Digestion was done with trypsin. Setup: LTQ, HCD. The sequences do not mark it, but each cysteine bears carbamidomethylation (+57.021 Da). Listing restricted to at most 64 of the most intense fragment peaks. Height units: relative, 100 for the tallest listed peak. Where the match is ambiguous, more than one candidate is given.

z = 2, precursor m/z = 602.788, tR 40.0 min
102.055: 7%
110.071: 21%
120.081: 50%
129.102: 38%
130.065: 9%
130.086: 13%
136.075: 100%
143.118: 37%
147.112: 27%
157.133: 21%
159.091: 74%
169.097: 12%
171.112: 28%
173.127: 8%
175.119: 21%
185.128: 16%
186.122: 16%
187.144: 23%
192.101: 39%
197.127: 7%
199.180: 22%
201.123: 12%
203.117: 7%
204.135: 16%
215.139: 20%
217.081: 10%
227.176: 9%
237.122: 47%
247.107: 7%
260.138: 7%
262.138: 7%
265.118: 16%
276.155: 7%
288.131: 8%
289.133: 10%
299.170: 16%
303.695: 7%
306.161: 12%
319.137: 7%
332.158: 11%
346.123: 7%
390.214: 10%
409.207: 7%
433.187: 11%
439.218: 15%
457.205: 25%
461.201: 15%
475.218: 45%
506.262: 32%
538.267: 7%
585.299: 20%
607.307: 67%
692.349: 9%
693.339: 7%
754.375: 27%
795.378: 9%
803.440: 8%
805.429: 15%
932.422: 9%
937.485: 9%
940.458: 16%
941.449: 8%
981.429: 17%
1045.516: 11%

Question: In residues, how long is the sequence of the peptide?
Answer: Number of residues: 9.

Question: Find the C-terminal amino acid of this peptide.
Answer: Lysine, symbol K.

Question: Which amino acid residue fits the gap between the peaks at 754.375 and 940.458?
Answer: Here the gap is 186.083, a match for tryptophan (W) with its residue mass of 186.079.

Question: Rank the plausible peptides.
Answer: YTWFPAYEK, very strong, 99%

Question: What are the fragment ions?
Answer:
102.055 → imm E
120.081 → imm F
129.102 → y1-H2O
130.086 → y1-NH3
136.075 → imm Y
147.112 → y1
159.091 → imm W
237.122 → a2
247.107 → b2-H2O
265.118 → b2
276.155 → y2
332.158 → int PAY
433.187 → b3-H2O
439.218 → y3
461.201 → int PAYE
607.307 → y5
754.375 → y6
940.458 → y7

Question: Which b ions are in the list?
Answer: b2.

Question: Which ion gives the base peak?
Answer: Peak at m/z 136.075, assigned imm Y: the immonium ion of tyrosine.